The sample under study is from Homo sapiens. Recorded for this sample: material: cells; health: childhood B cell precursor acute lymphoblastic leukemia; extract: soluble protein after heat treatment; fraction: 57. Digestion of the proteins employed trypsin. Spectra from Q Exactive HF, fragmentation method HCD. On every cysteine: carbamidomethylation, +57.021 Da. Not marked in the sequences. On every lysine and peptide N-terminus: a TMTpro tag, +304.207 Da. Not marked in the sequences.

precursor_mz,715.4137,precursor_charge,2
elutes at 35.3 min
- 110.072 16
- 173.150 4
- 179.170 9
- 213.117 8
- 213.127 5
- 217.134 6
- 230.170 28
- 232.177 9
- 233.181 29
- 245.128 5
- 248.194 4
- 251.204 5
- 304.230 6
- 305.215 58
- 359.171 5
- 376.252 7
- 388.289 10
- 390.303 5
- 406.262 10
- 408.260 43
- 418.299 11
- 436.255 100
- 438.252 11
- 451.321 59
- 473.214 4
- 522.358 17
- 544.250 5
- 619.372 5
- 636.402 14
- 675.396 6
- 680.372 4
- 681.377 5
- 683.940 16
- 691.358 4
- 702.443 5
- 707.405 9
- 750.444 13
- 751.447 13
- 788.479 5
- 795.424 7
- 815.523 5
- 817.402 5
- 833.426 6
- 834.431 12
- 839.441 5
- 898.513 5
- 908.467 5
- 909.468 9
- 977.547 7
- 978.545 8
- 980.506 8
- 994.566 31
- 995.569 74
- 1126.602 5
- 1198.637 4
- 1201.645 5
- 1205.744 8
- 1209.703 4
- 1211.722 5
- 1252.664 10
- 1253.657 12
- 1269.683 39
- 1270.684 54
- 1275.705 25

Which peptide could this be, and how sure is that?
MPFNNAK
Estimated probability: 98%

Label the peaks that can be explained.
436.255 is b1 | 451.321 is y1 | 305.215 is intact tag | 408.260 is a1 | 994.566 is y6 | 522.358 is y2 | 636.402 is y3 | 750.444 is y4 | 977.547 is y6-NH3 | 908.467 is b5 | 619.372 is y3-NH3 | 544.250 is int(PFNNA) | 359.171 is int(PFN) | 473.214 is int(PFNN) | 680.372 is b3

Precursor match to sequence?
A theoretical m/z of 715.4095 puts the error at +5.9 ppm.

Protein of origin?
MAP7 domain-containing protein 3 (MAP7D3, Q8IWC1), residues 776 to 782.

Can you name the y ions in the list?
y1, y2, y3, y4 and y6.

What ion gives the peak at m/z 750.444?
m/z 750.444 represents y4, namely the last 4 residues (NNAK), charge 1+.